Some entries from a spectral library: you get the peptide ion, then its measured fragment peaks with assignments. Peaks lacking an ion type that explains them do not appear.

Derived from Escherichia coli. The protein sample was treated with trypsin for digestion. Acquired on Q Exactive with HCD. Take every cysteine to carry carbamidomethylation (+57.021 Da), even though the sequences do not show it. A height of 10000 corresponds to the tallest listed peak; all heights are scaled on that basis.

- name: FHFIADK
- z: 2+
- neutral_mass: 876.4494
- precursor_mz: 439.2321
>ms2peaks
add_peak(84.081, 5908) "immonium K-NH3"
add_peak(86.097, 4211) "immonium L/I"
add_peak(88.039, 464) "immonium D"
add_peak(101.107, 277) "immonium K"
add_peak(110.071, 6821) "immonium H"
add_peak(120.081, 6001) "immonium F"
add_peak(129.102, 6411) "y1-H2O"
add_peak(130.086, 3528) "y1-NH3"
add_peak(147.113, 4387) "y1"
add_peak(233.164, 2866) "internal FI-CO"
add_peak(244.129, 479) "y2-H2O"
add_peak(245.113, 406) "y2-NH3"
add_peak(257.139, 4412) "a2"
add_peak(261.159, 1609) "internal FI"
add_peak(262.139, 2930) "y2"
add_peak(285.134, 10000) "b2"
add_peak(332.197, 362) "internal FIA"
add_peak(333.176, 3523) "y3"
add_peak(365.697, 3899) "y6++"
add_peak(398.219, 514) "internal HFI"
add_peak(432.201, 2256) "b3"
add_peak(446.264, 1086) "y4"
add_peak(447.221, 276) "internal FIAD"
add_peak(469.254, 354) "internal HFIA"
add_peak(593.330, 2327) "y5"
END
ID confidence: firm, 99%

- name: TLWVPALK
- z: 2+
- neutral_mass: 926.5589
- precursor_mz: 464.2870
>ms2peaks
add_peak(70.065, 714) "immonium P"
add_peak(72.081, 1016) "immonium V"
add_peak(74.060, 759) "a1"
add_peak(84.081, 1642) "immonium K-NH3"
add_peak(86.097, 3647) "immonium L/I"
add_peak(129.102, 2539) "y1-H2O"
add_peak(130.086, 237) "y1-NH3"
add_peak(141.102, 483) "internal PA-CO"
add_peak(147.113, 696) "y1"
add_peak(159.092, 2198) "immonium W"
add_peak(169.097, 1810) "internal PA"
add_peak(187.144, 10000) "a2"
add_peak(197.128, 280) "b2-H2O"
add_peak(215.139, 1162) "b2"
add_peak(242.186, 228) "y2-H2O"
add_peak(258.160, 820) "internal WV-CO"
add_peak(260.196, 1202) "y2"
add_peak(268.165, 156) "internal VPA"
add_peak(282.181, 1235) "internal PAL"
add_peak(286.153, 371) "internal WV"
add_peak(331.234, 432) "y3"
add_peak(348.707, 163) "y6-NH3++"
add_peak(428.286, 5122) "y4"
add_peak(527.354, 547) "y5"
add_peak(713.432, 475) "y6"
END
ID confidence: firm, 99%

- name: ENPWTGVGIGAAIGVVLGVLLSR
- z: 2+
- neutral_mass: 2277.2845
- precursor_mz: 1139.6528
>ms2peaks
add_peak(159.091, 1873) "immonium W"
add_peak(175.119, 1918) "y1"
add_peak(201.123, 812) "internal LS"
add_peak(242.149, 802) "internal IGA"
add_peak(244.092, 3455) "b2"
add_peak(256.144, 2632) "internal PW-CO"
add_peak(284.139, 2913) "internal PW"
add_peak(313.188, 914) "internal IGAA"
add_peak(367.175, 1736) "internal PWT-H2O"
add_peak(385.187, 1923) "internal PWT"
add_peak(488.316, 1561) "y4"
add_peak(499.231, 1370) "internal NPWT"
add_peak(667.282, 945) "b6-H2O"
add_peak(757.491, 1486) "y7"
add_peak(856.564, 1399) "y8"
add_peak(1012.653, 3264) "y10"
add_peak(1125.730, 1842) "y11"
add_peak(1196.781, 1584) "y12"
add_peak(1267.795, 1510) "y13"
add_peak(1324.828, 9331) "y14"
add_peak(1437.907, 1522) "y15"
add_peak(1494.927, 10000) "y16"
add_peak(1651.021, 3796) "y18"
add_peak(1752.066, 2585) "y19"
END
ID confidence: firm, 99%